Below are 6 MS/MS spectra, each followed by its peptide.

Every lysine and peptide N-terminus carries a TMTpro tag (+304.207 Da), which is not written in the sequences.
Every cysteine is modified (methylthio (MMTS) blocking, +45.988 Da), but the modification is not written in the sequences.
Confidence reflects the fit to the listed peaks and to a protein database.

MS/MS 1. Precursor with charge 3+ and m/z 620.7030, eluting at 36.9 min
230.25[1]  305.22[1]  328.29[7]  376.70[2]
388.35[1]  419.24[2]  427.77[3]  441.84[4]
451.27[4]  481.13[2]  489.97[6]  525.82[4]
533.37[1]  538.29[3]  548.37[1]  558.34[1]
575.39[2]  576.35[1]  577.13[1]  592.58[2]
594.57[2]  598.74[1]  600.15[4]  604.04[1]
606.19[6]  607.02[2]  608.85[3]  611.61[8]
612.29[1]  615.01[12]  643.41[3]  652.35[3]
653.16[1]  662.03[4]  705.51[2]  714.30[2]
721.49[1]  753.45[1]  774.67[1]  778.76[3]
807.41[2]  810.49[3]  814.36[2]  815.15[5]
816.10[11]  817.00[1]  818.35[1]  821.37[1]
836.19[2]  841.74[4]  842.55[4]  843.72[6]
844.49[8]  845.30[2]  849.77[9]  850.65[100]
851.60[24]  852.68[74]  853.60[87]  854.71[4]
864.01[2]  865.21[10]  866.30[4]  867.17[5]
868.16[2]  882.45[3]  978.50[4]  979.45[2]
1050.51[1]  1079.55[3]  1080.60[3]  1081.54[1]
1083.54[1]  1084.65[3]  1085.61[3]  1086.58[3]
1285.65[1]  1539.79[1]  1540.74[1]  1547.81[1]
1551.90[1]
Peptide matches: {"NRPPLPAGTNSK": 0.90}
Fragment matches: 615.01 -> p-H2O+++; 489.97 -> y(7)++; 978.50 -> y(7)+; 451.27 -> y(1)+; 662.03 -> b(10)++; 525.82 -> b(7)++; 643.41 -> y(10)++; 882.45 -> b(5)+; 652.35 -> y(3)+; 810.49 -> y(5)+; 538.29 -> y(2)+; 575.39 -> b(2)+; 653.16 -> y(3)+ 13C

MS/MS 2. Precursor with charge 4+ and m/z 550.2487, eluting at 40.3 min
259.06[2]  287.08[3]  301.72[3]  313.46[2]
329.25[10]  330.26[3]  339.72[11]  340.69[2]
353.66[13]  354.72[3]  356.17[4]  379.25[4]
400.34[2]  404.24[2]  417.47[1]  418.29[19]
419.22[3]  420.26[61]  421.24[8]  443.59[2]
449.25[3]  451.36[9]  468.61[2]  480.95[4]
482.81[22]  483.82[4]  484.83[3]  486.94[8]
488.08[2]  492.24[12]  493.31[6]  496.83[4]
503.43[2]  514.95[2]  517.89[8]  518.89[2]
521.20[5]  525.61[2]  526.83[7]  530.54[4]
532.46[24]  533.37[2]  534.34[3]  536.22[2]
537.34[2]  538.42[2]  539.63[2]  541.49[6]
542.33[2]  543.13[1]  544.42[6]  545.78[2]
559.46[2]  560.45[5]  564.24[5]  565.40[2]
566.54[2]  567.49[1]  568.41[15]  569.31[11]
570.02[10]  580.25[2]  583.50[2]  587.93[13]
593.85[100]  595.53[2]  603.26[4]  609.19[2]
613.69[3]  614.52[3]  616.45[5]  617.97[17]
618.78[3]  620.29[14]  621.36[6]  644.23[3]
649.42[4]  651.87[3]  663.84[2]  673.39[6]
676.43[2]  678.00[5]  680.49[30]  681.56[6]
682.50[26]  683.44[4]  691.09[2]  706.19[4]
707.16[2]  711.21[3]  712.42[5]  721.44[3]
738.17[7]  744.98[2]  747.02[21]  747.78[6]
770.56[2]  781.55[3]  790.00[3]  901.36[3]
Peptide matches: {"DCHEEVYAGSHQYPGR": 0.99}
Fragment matches: 593.85 -> y(15)+++; 420.26 -> b(1)+; 682.50 -> y(12)++; 532.46 -> b(6)++; 482.81 -> b(5)++; 747.02 -> y(13)++; 418.29 -> b(4)++; 617.97 -> y(11)++; 568.41 -> y(10)++; 620.29 -> y(5)+; 353.66 -> b(3)++; 492.24 -> y(4)+; 329.25 -> y(3)+; 451.36 -> y(8)++; 421.24 -> b(1)+ 13C; 621.36 -> y(5)+ 13C; 901.36 -> y(8)+

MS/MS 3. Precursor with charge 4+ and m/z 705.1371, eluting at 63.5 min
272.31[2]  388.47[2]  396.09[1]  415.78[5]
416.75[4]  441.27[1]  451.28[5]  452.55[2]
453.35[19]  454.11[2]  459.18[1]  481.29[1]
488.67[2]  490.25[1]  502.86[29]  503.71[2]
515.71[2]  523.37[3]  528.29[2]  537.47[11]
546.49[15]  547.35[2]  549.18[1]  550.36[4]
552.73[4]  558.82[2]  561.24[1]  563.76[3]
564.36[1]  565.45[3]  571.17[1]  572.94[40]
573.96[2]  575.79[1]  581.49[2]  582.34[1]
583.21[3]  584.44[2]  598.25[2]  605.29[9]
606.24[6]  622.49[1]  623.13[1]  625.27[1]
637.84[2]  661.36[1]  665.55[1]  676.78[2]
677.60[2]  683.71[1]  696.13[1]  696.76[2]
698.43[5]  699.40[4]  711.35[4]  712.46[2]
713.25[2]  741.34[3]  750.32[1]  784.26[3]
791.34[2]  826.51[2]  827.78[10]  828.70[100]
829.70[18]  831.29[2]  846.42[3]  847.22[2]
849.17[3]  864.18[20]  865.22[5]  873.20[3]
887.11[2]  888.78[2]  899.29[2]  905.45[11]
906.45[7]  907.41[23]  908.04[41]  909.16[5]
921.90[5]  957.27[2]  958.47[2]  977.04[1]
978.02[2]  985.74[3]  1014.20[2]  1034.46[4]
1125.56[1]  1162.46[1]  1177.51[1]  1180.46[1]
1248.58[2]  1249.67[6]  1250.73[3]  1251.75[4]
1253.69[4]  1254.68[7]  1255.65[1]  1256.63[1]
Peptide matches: {"GGADVSGGVSAPDISLGEGHLSVK": 0.99}
Fragment matches: 828.70 -> y(13)++; 572.94 -> b(11)-H2O++; 502.86 -> b(9)++; 907.41 -> y(15)++; 864.18 -> y(14)++ or b(17)-H2O++; 453.35 -> b(8)++; 546.49 -> b(10)++; 537.47 -> y(7)++; 905.45 -> b(8)+; 605.29 -> b(4)+; 906.45 -> b(8)+ 13C; 451.28 -> y(1)+; 1034.46 -> b(20)++; 550.36 -> y(2)+; 985.74 -> y(17)++

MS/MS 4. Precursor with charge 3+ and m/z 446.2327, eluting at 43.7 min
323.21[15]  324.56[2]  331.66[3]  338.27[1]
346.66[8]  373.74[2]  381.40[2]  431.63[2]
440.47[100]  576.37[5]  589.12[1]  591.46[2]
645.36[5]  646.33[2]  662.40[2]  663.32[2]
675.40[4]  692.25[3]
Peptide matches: {"CHTPPLYR": 0.90}
Fragment matches: 440.47 -> p-H2O+++; 323.21 -> y(5)++; 346.66 -> b(3)++; 645.36 -> y(5)+; 692.25 -> b(3)+; 646.33 -> y(5)+ 13C

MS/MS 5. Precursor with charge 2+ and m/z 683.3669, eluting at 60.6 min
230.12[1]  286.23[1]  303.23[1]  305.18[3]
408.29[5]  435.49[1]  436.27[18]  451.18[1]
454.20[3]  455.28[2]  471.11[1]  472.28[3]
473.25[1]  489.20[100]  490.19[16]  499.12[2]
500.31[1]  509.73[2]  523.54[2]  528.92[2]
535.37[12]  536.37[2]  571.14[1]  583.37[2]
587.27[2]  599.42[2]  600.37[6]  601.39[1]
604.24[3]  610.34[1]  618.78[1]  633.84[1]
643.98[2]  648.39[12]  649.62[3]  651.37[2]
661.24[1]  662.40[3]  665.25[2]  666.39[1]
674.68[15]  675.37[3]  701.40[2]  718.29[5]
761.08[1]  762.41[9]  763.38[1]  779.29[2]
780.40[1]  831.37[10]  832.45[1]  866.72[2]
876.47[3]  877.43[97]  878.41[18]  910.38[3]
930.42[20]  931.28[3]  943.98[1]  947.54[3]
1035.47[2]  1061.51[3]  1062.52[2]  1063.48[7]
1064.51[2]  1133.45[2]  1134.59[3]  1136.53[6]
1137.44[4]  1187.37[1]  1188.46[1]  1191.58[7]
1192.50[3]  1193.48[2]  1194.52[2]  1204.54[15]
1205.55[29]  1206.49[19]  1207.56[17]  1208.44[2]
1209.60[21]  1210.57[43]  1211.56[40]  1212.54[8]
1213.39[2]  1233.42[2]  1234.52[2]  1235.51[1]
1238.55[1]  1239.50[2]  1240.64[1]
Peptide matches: {"MVLNDWQR": 0.99}
Fragment matches: 489.20 -> y(3)+; 877.43 -> b(5)+; 930.42 -> y(7)+; 436.27 -> b(1)+; 878.41 -> b(5)+ 13C; 490.19 -> y(3)+ 13C; 648.39 -> b(3)+; 535.37 -> b(2)+; 831.37 -> y(6)+; 762.41 -> b(4)+; 1191.58 -> b(7)+; 1063.48 -> b(6)+; 718.29 -> y(5)+; 408.29 -> a(1)+; 472.28 -> y(3)-NH3+; 931.28 -> y(7)+ 13C; 1192.50 -> b(7)+ 13C; 604.24 -> y(4)+; 701.40 -> y(5)-NH3+; 587.27 -> y(4)-NH3+; 536.37 -> b(2)+ 13C; 1064.51 -> b(6)+ 13C; 832.45 -> y(6)+ 13C; 763.38 -> b(4)+ 13C; 473.25 -> y(3)-NH3+ 13C

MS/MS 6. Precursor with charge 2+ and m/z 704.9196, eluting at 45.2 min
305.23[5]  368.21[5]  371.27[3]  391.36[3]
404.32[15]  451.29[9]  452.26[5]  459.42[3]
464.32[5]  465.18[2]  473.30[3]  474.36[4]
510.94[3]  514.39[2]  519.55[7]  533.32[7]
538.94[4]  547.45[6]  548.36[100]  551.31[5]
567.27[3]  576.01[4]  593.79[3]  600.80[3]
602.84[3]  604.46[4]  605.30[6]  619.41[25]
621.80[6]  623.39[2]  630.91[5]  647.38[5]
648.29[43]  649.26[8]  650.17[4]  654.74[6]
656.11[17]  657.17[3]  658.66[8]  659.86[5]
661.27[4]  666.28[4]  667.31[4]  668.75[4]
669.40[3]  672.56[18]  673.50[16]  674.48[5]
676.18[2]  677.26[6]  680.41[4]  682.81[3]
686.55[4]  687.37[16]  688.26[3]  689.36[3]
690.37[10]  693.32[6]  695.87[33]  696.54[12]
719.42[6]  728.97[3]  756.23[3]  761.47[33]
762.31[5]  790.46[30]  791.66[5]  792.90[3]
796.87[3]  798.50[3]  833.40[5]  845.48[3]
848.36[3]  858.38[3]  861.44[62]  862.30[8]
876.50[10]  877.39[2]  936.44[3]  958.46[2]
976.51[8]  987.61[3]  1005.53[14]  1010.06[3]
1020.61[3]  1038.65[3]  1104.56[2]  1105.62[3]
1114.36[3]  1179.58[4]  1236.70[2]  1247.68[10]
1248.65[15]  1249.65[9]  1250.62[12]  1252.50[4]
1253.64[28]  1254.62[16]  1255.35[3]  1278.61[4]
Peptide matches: {"VEDAAAPK": 0.99}
Fragment matches: 548.36 -> y(2)+; 861.44 -> b(6)+; 648.29 -> b(3)+; 695.87 -> p-H2O++; 761.47 -> y(5)+; 790.46 -> b(5)+; 619.41 -> y(3)+; 404.32 -> b(1)+; 1005.53 -> y(7)+; 690.37 -> y(4)+; 876.50 -> y(6)+; 451.29 -> y(1)+; 649.26 -> b(3)+ 13C; 862.30 -> b(6)+ 13C; 533.32 -> b(2)+; 719.42 -> b(4)+; 762.31 -> y(5)+ 13C; 987.61 -> y(7)-H2O+; 958.46 -> b(7)+; 877.39 -> y(6)+ 13C

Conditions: Derived from Homo sapiens. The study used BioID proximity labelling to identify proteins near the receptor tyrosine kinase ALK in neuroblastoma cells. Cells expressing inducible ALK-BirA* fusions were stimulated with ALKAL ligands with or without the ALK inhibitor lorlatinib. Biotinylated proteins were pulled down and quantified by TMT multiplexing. Cleavage enzyme: trypsin. For these measurements the instrument was Orbitrap Fusion Lumos and fragmentation was done by CID. Expect fragment mass errors of up to 0.5 m/z.